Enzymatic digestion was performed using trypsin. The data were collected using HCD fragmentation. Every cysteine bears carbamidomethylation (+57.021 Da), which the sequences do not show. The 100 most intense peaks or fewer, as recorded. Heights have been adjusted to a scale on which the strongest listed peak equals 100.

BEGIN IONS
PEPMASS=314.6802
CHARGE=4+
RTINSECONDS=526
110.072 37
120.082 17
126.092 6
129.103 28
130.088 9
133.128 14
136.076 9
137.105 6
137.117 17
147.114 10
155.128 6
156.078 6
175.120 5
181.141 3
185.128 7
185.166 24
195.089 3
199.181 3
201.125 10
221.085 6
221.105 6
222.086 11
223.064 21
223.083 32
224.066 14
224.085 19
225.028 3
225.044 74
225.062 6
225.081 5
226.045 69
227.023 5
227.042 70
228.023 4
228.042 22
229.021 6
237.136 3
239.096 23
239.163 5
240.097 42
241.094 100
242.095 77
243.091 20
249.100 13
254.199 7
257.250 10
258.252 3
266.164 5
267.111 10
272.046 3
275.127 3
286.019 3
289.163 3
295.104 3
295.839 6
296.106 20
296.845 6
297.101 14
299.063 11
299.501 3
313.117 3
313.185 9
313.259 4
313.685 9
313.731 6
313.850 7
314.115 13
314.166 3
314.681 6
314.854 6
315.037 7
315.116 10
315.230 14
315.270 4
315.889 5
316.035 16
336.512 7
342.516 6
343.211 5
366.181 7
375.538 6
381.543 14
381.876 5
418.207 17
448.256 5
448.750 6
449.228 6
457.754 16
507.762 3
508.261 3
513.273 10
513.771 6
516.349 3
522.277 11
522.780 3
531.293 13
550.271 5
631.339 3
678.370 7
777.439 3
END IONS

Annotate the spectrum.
{"147.114": "y1 +K", "550.271": "y4 +EHH", "678.370": "y5 +K", "777.439": "y6 +V", "457.754": "y7++ +H", "522.277": "y8++ +E", "381.543": "y9+++ +V", "129.103": "y1-H2O", "130.088": "y1-NH3", "266.164": "y2-H2O", "448.750": "y7-H2O++", "513.273": "y8-H2O++", "185.166": "a2", "314.681": "parent++++", "110.072": "immonium H", "381.876": "y9+++ M+1", "513.771": "y8-H2O++ M+1", "522.780": "y8++ M+1"}

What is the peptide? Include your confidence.
LVEHVKEHHK
Confidence: very strong

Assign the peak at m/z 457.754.
What appears at m/z 457.754 is y7++, namely the last 7 residues (HVKEHHK), charge 2+.